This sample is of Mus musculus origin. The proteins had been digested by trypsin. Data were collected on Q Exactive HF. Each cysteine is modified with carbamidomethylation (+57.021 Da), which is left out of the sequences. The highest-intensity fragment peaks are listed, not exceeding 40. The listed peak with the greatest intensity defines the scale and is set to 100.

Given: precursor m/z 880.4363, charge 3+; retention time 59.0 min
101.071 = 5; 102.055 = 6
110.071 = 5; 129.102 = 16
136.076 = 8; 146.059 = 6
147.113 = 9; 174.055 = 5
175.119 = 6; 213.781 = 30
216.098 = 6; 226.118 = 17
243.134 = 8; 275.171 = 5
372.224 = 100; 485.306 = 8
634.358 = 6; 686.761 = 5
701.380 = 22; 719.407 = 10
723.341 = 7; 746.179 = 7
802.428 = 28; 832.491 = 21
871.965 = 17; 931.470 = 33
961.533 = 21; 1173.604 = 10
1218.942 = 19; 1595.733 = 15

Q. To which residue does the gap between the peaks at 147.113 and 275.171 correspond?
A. Difference 128.058, in line with glutamine (Q) (residue mass 128.059).

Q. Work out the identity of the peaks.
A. 147.113 is y1; 275.171 is y2; 372.224 is y3; 485.306 is y4; 701.380 is y6; 802.428 is y7; 931.470 is y8; 1173.604 is y10; 719.407 is b6; 832.491 is b7; 961.533 is b8; 1595.733 is b14; 129.102 is y1-H2O; 226.118 is PQ internal; 243.134 is IE internal; 101.071 is Imm-Q; 102.055 is Imm-E; 136.076 is Imm-Y

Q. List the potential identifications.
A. KISVQYIESSDSEEIETSELPQK
Conf.: 99%